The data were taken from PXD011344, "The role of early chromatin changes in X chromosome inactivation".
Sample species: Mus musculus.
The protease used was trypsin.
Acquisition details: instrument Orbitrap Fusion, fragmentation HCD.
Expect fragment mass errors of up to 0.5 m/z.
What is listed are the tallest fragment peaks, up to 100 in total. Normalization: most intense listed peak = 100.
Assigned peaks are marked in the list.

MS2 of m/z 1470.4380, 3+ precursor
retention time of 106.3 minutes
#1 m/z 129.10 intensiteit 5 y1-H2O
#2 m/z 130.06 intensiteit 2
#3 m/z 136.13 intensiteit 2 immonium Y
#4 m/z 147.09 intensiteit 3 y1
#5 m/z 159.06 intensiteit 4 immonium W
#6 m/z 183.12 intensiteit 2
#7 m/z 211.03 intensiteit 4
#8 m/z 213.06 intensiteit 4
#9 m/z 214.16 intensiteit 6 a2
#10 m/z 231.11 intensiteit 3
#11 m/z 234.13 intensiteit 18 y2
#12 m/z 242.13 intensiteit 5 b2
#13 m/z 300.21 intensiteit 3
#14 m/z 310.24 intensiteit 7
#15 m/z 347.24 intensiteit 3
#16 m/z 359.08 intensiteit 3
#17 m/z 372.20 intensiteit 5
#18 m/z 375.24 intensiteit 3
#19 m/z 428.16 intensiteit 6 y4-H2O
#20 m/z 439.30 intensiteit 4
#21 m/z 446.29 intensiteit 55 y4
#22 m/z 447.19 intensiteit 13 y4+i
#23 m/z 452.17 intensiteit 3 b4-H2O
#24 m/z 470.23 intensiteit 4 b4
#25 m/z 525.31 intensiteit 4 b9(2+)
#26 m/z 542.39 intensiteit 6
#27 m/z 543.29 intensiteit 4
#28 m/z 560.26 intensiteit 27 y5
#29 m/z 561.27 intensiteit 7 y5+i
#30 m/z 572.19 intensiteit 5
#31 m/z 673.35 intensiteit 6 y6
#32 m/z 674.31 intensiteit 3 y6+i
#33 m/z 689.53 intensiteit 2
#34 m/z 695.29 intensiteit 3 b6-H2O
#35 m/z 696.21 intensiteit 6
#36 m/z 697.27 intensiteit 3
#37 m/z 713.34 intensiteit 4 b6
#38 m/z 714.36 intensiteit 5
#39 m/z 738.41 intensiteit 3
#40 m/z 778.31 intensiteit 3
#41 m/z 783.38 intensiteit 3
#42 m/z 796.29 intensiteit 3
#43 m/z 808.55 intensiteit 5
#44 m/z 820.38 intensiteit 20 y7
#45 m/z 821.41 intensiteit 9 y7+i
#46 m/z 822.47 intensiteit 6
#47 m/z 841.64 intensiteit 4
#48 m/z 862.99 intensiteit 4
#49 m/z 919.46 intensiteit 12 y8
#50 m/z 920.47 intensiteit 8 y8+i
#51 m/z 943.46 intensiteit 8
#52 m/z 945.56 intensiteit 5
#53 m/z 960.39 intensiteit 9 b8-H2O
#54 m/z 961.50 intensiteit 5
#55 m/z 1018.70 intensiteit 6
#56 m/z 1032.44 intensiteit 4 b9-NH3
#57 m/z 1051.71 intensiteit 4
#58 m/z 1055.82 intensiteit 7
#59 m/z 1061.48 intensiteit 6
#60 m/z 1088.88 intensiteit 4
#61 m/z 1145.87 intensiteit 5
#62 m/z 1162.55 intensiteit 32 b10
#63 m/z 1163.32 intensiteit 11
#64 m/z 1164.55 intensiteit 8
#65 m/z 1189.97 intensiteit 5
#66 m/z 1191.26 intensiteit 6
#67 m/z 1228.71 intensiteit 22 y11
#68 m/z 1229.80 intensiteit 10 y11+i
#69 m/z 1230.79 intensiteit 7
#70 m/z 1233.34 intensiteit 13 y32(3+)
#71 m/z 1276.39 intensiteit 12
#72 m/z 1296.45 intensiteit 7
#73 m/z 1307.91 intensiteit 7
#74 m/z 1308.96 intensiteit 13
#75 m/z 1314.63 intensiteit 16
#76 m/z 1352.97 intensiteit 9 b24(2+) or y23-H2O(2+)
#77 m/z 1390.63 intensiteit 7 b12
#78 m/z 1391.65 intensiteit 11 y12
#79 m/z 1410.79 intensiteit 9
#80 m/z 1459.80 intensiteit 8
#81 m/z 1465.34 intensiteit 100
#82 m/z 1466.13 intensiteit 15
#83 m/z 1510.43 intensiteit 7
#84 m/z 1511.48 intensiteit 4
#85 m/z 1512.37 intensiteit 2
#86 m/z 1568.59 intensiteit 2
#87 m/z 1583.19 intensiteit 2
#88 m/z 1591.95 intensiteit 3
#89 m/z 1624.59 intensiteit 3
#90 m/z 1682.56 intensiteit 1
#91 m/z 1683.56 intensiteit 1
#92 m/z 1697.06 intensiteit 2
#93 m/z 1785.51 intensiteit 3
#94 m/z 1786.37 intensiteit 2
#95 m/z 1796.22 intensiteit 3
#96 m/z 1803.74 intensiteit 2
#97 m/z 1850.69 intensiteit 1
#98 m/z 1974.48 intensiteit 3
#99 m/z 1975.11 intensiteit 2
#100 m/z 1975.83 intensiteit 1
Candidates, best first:
#1 QIIDQDKHALLDVTPNAVDRLNYAQWYPIVVFLNPDSK (confident, 99%)
PTMs: none
Formula: C202H310N52O59
Theoretical neutral mass: 4408.2856 Da
Intensity explained: 45%
Bonds covered: 15 of 37
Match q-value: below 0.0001
Organism: Mus musculus